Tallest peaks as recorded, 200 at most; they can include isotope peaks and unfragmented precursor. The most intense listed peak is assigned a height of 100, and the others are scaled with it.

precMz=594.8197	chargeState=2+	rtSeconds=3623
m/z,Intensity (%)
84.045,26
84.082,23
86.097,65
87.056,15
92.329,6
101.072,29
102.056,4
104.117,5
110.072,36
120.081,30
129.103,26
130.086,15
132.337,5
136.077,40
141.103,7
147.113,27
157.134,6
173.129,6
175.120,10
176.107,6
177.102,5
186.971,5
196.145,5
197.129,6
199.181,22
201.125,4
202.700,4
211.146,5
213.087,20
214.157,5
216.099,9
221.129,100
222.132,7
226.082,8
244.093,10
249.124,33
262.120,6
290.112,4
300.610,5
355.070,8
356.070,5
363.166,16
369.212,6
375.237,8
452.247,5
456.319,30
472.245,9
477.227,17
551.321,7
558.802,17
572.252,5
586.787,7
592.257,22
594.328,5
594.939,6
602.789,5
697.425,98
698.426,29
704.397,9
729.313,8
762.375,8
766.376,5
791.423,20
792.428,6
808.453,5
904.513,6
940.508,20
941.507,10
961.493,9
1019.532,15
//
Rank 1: TFNEPGSPIVK
Probability: 99%
Other candidates: none in contention
PTMs: none; Error: +5.2 ppm; Matched intensity: 58%; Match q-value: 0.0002; Source protein: PH-interacting protein (Phip, Q8VDD9); Precursor neutral mass: 1187.625 Da
Fragment ions: 147.113 = y1, 456.319 = y4, 697.425 = y7, 940.508 = y9, 249.124 = b2, 363.166 = b3, 129.103 = y1-H2O, 130.086 = y1-NH3, 808.453 = y8-H2O, 221.129 = a2, 211.146 = internal PI, 216.099 = internal NE-CO, 226.082 = internal NE-H2O, 244.093 = internal NE, 262.120 = internal FN, 551.321 = internal PGSPIV, 84.045 = imm(E-H2O), 84.082 = imm(K-NH3), 86.097 = imm(L/I), 87.056 = imm(N), 102.056 = imm(E), 120.081 = imm(F), 222.132 = a2 isotope, 698.426 = y7 isotope, 941.507 = y9 isotope

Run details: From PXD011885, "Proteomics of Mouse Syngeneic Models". Sampled organism(s): Mus musculus. The proteins underwent trypsin digestion. Instrument: Q Exactive; fragmentation: HCD.